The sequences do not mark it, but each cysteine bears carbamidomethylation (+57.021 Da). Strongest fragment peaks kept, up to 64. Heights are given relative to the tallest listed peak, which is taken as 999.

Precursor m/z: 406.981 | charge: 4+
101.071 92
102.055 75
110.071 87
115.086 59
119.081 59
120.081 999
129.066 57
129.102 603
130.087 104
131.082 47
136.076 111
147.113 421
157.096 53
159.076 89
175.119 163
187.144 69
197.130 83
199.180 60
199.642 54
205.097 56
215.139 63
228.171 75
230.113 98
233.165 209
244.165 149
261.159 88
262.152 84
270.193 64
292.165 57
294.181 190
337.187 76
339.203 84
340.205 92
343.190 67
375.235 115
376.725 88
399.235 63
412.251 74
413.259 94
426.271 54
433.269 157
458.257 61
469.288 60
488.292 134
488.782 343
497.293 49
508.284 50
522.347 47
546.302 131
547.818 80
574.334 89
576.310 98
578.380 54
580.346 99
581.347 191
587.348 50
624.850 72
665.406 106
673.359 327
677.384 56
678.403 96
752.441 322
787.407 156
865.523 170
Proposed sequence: ITGSTATQLSSFKKR, confident
Molecular formula: C70H121N21O23
Matched intensity: 41%
Bonds covered: 9 of 14
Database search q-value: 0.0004
Measured neutral mass: 1623.895 Da
Peak identities: 101.071: immonium Q; 120.081: immonium F; 175.119: y1; 187.144: a2; 197.130: b2-18; 215.139: b2; 244.165: a3; 376.725: y6^2; 433.269: y7^2; 488.292: y8-18^2; 488.782: y8-17^2; 497.293: y8^2; 547.818: y9^2; 574.334: y10-18^2; 578.380: y4; 624.850: y11-18^2; 665.406: y5; 677.384: y12^2; 752.441: y6; 865.523: y7
Probable second peptide in the scan: FGVKNPSNLSR [z=3] - 205.097: b2; 262.152: y2; 375.235: y3; 546.302: b5; 576.310: y5; 673.359: y6; 787.407: y7

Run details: The sample is from Saccharomyces cerevisiae. Recorded for this sample: material: mitochondria. Proteolysis was carried out with trypsin. Instrument | Orbitrap Exploris 480.